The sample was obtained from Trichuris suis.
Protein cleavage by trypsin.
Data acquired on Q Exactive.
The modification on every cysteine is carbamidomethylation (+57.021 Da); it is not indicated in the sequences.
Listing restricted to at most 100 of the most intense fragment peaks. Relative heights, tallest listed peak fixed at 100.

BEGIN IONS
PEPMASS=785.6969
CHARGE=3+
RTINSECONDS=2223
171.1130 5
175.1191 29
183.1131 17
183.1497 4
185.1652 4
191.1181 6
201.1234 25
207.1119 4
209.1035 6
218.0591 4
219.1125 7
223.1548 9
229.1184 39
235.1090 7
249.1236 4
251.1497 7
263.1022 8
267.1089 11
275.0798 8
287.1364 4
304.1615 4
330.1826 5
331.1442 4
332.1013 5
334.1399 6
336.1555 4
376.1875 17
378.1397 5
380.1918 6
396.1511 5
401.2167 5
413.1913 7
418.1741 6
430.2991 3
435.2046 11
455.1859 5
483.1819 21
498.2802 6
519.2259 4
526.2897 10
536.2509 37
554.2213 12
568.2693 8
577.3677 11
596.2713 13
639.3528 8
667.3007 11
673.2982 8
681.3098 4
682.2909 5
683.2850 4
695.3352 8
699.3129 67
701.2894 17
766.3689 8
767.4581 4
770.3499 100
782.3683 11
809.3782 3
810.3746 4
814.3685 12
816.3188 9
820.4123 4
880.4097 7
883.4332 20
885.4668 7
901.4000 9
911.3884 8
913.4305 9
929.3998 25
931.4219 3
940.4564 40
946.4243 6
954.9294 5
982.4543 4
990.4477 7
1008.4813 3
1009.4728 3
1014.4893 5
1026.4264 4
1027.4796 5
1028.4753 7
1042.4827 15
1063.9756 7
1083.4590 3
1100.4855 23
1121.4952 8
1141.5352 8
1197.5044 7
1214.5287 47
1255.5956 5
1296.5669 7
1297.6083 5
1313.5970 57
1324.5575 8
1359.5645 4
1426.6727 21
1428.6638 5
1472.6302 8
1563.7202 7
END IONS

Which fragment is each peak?
y1+ +R 175.1191
y2+ +E 304.1615
y3+ +M 435.2046
y4+ +T 536.2509
y5+ +Y 699.3129
y6+ +A 770.3499
y7+ +L 883.4332
y8+ +G 940.4564
y9+ +C 1100.4855
y10+ +N 1214.5287
y11+ +V 1313.5970
y12+ +I 1426.6727
y13++ +H 782.3683
y16++ +SEE 954.9294
y17++ +A 990.4477
y18++ +F 1063.9756
y19++ +D 1121.4952
b2+ +LD 229.1184
b3+ +F 376.1875
b8+ 929.3998
b9+ +I 1042.4827
b11+ +VN 1255.5956
y2-NH3+ 287.1364
y3-NH3+ 418.1741
y4-NH3+ 519.2259
y5-NH3+ 682.2909
y9-NH3+ 1083.4590
y10-NH3+ 1197.5044
y11-NH3+ 1296.5669
y16-NH3++ 946.4243
b8-H2O+ 911.3884
a2+ 201.1234
a8+ 901.4000
a9+ 1014.4893
internal GL 171.1130
internal FA-CO 191.1181
internal AY-CO 207.1119
internal CG 218.0591
internal FA 219.1125
internal HI-CO 223.1548
internal AY 235.1090
internal HI 251.1497
internal DF 263.1022
internal EH 267.1089
internal NC 275.0798
internal CGL 331.1442
internal NCG 332.1013
internal DFA 334.1399
internal AYT 336.1555
internal EEH-H2O 378.1397
internal EHI 380.1918
internal EEH 396.1511
internal SEEH 483.1819

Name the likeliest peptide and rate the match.
LDFASEEHIVNCGLAYTMER, confident, 99%

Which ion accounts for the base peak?
For m/z 770.3499, the assignment is y6+: the last 6 residues (AYTMER), charge 1+.

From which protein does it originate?
Glutamate dehydrogenase (M514_20725, A0A085NCA9), residues 394 to 413; the same sequence is also encoded elsewhere (other genes: 1).

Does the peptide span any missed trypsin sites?
None.